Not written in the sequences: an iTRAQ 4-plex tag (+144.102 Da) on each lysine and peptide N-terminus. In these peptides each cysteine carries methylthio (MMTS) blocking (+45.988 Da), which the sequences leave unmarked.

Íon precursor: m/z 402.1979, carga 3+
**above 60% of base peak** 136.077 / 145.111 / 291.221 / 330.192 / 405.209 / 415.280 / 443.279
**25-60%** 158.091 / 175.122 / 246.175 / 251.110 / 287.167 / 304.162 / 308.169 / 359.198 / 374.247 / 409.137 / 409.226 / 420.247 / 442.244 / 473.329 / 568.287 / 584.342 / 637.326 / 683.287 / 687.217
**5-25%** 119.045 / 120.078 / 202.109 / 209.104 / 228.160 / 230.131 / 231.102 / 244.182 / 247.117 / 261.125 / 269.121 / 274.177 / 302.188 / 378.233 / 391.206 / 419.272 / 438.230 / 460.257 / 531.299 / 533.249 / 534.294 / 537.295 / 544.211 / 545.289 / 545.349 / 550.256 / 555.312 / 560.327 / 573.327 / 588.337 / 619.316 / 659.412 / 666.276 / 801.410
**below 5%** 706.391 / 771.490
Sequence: YTIDYTER
Probability: 99%
Chemical formula: C51[13C]3H81N12[15N]O18
Cleavages seen: 6 of 7
Protein's organism: Acidithiobacillus ferrooxidans
Observed mass: 1203.572 Da
Order not shown by the fragments: E7-R8
Identified fragments: 136.08 [Imm-Y], 158.09 [y1-NH3], 304.16 [y2], 308.17 [b1], 391.21 [b2-H2O], 405.21 [y3], 409.23 [b2], 550.26 [y4-H2O], 619.32 [b4-H2O], 637.33 [b4], 666.28 [y5-NH3], 683.29 [y5]

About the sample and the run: In terms of species, the sample is from Acidithiobacillus ferrooxidans ATCC 53993. Recorded for this sample: strain: ATCC 53993; material: cells; itraq mix: control (114), adapted to 100 mM CdSO4 (115), 60 min shock in 75 mM CdSO4 (116). The protease here was trypsin. The spectra were recorded on TripleTOF 5600.